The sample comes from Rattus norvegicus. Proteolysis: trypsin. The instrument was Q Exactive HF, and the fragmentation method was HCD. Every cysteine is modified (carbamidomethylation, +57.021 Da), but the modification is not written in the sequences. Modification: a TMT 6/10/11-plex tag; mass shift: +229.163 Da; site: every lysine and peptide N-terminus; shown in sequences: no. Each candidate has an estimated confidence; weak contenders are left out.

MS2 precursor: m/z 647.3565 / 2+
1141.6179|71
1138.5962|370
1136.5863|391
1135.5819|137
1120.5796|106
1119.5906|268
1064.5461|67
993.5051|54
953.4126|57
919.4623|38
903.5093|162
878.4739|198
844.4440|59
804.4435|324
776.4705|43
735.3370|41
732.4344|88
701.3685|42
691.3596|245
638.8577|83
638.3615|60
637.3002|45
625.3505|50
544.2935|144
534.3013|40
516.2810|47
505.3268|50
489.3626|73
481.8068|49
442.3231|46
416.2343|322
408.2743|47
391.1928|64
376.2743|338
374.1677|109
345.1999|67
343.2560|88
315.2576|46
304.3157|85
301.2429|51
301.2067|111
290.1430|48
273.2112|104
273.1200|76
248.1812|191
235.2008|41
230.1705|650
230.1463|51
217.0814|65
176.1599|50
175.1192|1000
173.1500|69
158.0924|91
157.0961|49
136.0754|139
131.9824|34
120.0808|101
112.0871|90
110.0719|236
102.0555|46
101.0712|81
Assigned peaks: y1 +R at 175.12; y2 +D at 290.14; y3 +T at 391.19; y7 at 878.47; y8 +D at 993.51; b1 +A at 301.21; b2 +D at 416.23; b3 +Q at 544.29; b4 +F at 691.36; b5 +L at 804.44; b6 +V at 903.51; b8 +TD at 1119.59; y1-NH3 at 158.09; y2-NH3 at 273.12; y3-NH3 at 374.17; a1 at 273.21; TD internal at 217.08; Q immonium at 101.07; R-NH3 immonium at 112.09; F immonium at 120.08; cleaved tag at 230.17
Leading candidate: ADQFLVTDR - very high, 99%
Modified residues: only the fixed ones | Molecular formula: C54[13C]4H93N14[15N]O18 | Precursor error: +4.4 ppm | Explained intensity: 54% | Bond coverage: 8 of 8 | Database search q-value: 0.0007 | Neutral mass: 1292.698 Da | Residues the ladder does not order: none